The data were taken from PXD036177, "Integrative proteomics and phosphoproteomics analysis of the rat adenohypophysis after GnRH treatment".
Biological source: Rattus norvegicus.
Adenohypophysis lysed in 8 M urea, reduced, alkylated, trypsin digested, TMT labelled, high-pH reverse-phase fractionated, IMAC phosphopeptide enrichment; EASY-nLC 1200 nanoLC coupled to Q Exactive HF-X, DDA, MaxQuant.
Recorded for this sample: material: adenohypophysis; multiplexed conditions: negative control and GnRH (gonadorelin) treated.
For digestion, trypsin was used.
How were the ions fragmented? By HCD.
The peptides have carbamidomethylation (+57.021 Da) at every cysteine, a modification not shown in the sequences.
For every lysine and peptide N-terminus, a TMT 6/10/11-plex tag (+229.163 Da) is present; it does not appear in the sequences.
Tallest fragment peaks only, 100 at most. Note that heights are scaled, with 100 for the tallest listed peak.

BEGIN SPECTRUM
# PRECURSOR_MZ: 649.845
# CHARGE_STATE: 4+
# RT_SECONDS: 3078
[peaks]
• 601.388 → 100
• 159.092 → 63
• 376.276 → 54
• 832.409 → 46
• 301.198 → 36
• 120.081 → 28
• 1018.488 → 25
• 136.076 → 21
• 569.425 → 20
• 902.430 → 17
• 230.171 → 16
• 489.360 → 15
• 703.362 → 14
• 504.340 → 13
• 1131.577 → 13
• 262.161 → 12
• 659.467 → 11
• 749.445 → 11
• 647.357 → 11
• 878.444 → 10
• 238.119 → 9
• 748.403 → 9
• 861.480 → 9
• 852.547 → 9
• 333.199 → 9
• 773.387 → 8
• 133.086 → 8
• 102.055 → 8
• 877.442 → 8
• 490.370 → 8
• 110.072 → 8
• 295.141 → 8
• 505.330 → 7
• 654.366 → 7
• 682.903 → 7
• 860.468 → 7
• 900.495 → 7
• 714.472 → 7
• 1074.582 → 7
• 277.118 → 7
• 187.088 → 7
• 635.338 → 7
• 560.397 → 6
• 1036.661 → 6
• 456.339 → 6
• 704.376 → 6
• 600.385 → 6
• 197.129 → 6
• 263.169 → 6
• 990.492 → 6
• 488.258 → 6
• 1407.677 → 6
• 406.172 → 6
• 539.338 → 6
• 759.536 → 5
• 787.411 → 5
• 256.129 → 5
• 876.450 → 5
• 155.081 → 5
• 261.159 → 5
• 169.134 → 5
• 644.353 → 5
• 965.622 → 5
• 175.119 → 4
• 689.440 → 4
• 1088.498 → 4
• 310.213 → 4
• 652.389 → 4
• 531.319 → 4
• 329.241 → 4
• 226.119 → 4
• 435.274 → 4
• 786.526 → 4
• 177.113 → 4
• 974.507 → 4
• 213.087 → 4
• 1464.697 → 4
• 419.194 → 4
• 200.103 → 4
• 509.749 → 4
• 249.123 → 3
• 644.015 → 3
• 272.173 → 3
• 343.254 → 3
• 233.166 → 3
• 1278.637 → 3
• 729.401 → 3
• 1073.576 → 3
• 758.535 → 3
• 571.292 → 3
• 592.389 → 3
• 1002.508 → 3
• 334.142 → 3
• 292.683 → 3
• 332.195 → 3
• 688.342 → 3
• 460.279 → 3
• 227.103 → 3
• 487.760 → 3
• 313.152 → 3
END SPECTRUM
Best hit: VMAGDEWLFEGPGTYIPQK
Confidence: confident
PTMs: only the fixed ones; Chemical formula: C115[13C]8H184N24[15N]2O33S; Calculated monoisotopic mass: 2595.3449 Da; Matched intensity: 55%; Bond coverage: 14 of 18; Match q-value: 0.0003; Source protein: Major vault protein (Mvp, Q62667); Location: 137-155; Observed mass: 2595.351 Da
Identified fragments:
376.276 → y1
504.340 → y2
601.388 → y3
301.198 → y3++
714.472 → y4
329.241 → b1
460.279 → b2
531.319 → b3
703.362 → b5
832.409 → b6
1018.488 → b7
1131.577 → b8
1278.637 → b9
1407.677 → b10
1464.697 → b11
292.683 → y3-NH3++
990.492 → a7
155.081 → int. GP
226.119 → int. PQ
233.166 → int. LF-CO
238.119 → int. PGT-H2O
249.123 → int. FE-CO
256.129 → int. PGT
261.159 → int. LF
277.118 → int. FE
313.152 → int. GPGT
334.142 → int. FEG
419.194 → int. PGTY
102.055 → imm E
120.081 → imm F
136.076 → imm Y
159.092 → imm W
230.171 → intact tag
Likely co-fragmented peptide: QTNDVLLTFEALK, 3+, precursor 650.72. Ions: y2 489.360, y3 560.397, y4 689.440, b5 787.411, b6 900.495